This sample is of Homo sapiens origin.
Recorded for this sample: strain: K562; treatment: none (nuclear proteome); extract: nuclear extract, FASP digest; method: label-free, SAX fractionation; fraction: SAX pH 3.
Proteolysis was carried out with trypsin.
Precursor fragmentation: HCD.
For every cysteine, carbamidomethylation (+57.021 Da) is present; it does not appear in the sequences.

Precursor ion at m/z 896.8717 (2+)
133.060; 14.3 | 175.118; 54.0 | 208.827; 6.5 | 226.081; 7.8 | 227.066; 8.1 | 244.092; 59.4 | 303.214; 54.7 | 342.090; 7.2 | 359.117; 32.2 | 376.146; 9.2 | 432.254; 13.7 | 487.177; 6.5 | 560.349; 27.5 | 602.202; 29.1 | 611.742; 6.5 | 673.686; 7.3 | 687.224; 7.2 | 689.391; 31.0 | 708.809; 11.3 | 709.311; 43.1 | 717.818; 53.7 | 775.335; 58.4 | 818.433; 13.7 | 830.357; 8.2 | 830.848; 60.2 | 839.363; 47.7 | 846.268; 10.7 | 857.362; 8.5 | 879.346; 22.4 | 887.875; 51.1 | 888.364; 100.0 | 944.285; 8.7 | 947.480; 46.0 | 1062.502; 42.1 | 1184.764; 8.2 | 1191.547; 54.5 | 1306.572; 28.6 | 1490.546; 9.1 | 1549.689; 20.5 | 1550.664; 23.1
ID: DQDQDEDEEEKEKR (90%)
Modifications: none | Formula: C69H109N21O35 | Precursor mass error: -5.9 ppm | Protein: General transcription factor IIF subunit 1 (GTF2F1, P35269) | Organism: Homo sapiens | Order not fixed by the main ion series: none
What each peak is: 175.118 -> y1 +R, 303.214 -> y2 +K, 432.254 -> y3 +E, 560.349 -> y4 +K, 689.391 -> y5 +E, 818.433 -> y6 +E, 947.480 -> y7 +E, 1062.502 -> y8 +D, 1191.547 -> y9 +E, 1306.572 -> y10 +D, 717.818 -> y11^2 +Q, 775.335 -> y12^2 +D, 839.363 -> y13^2 +Q, 244.092 -> b2 +DQ, 359.117 -> b3 +D, 487.177 -> b4 +Q, 602.202 -> b5 +D, 846.268 -> b7 +ED, 1490.546 -> b12, 708.809 -> y11-H2O^2, 709.311 -> y11-NH3^2, 830.357 -> y13-H2O^2, 830.848 -> y13-NH3^2, 226.081 -> b2-H2O, 227.066 -> b2-NH3, 342.090 -> b3-NH3, 887.875 -> prec-H2O^2, 888.364 -> prec-NH3^2